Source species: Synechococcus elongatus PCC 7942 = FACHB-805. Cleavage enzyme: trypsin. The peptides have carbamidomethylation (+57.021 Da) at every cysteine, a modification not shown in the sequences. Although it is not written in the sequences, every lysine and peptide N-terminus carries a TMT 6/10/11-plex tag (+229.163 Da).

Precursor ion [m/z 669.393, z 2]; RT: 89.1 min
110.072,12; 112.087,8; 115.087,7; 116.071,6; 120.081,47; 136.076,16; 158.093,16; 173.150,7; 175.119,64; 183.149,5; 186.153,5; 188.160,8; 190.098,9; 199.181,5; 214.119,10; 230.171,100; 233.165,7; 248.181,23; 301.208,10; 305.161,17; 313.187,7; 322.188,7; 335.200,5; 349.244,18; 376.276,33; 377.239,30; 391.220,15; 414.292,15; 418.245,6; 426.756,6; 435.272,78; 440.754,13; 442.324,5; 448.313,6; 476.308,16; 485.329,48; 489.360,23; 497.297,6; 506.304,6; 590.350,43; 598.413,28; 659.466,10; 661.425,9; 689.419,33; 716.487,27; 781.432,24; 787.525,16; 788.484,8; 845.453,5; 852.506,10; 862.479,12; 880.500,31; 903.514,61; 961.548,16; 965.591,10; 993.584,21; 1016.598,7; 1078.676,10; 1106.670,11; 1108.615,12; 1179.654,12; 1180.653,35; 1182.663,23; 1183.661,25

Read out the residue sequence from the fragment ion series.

For precursor m/z 669.393 and charge 2+: neutral mass 1336.771 Da.

Take water plus a proton (19.018) as the start and read the y series from the C-terminus:
y1 175.119: +156.101 = R
y2 322.188: +147.069 = F
y3 435.272: +113.084 = L/I
y 862.479: +427.207 = an unassigned stretch
y 961.548: +99.069 = V
Mass difference, last y ion to MH+: 376.23 = F with the terminal +229.16

Here is the b series, read from the N-terminus and starting from a proton (1.007):
b1 377.239: +376.232 = F with the terminal +229.16
b2 476.308: +99.069 = V
b3 590.350: +114.042 = N
b4 689.419: +99.069 = V
b5 788.484: +99.065 = V
b6 903.514: +115.030 = D
b7 1016.598: +113.084 = L/I
What is left from the last b ion to MH+ less water: 303.17 = a gap that fits F + R (order open)

The spectrum is assigned to FVNVVDLFR, calculated mass 1336.771 Da. The ladders do not distinguish L from I.

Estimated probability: 99%
Fragment ions: 112.087 imm. R-NH3, 120.081 imm. F, 158.093 y_1-NH3, 175.119 y_1, 214.119 int(VN), 230.171 intact tag, 305.161 y_2-NH3, 313.187 int(VNV), 322.188 y_2, 349.244 a_1, 377.239 b_1, 418.245 y_3-NH3, 435.272 y_3, 448.313 a_2, 476.308 b_2, 590.350 b_3, 661.425 a_4, 689.419 b_4, 788.484 b_5, 845.453 y_7-NH3, 862.479 y_7, 903.514 b_6, 961.548 y_8, 1016.598 b_7